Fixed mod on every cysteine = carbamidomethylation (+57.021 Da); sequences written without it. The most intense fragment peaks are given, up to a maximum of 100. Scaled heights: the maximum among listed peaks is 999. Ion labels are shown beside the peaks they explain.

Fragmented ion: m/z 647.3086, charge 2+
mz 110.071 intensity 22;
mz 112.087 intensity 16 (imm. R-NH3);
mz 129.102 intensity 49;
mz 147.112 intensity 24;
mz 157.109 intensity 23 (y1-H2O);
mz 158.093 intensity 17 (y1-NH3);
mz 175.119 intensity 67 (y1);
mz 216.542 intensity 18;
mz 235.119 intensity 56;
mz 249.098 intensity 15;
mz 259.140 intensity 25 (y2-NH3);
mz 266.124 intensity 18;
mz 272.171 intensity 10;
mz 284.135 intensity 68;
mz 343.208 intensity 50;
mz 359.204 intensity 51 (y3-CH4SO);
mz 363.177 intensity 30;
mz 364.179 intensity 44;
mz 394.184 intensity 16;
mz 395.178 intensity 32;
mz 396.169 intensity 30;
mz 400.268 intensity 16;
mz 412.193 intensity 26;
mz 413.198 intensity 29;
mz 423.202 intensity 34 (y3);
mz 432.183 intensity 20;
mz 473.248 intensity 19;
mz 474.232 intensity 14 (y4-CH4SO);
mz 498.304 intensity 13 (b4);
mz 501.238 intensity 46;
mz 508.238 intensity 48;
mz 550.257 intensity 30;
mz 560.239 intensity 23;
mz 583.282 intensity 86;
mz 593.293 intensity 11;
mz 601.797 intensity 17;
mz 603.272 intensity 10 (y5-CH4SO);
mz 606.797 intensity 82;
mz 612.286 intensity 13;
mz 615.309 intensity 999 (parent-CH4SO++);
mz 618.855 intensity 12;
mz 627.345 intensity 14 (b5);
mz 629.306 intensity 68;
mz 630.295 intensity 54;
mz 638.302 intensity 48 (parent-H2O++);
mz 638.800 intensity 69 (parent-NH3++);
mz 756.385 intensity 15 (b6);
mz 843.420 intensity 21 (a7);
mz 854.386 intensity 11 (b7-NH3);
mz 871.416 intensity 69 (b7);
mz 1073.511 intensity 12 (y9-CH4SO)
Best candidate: RIVEEEDM[Oxidation]TR (prob. 0.90)
Modified residues: oxidation on M8
Precursor mass error: -0.3 ppm
Matched intensity: 58%
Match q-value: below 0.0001
From protein: RNA helicase (Esi_0186_0022, D8LH21)
Location: 385-394
Protein's organism: Ectocarpus siliculosus
Measured neutral mass: 1292.603 Da
Residues the ladder does not order: R1-E4, M8-T9

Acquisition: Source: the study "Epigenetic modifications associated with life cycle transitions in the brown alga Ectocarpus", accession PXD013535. The sample was sourced from Ectocarpus siliculosus. Histones acid-extracted from isolated nuclei, TCA-precipitated, separated on 14% SDS-PAGE; bands excised and digested with trypsin/LysC (or chymotrypsin, ArgC, elastase); nanoLC-MS/MS on Q Exactive HF-X or TripleTOF 6600, Mascot search. The sample: strain: Ec32; material: histones from isolated nuclei; extract: acid-extracted histones, SDS-PAGE gel band, protease digest. Protease: trypsin. How were the spectra acquired? On Q Exactive HF-X, using HCD.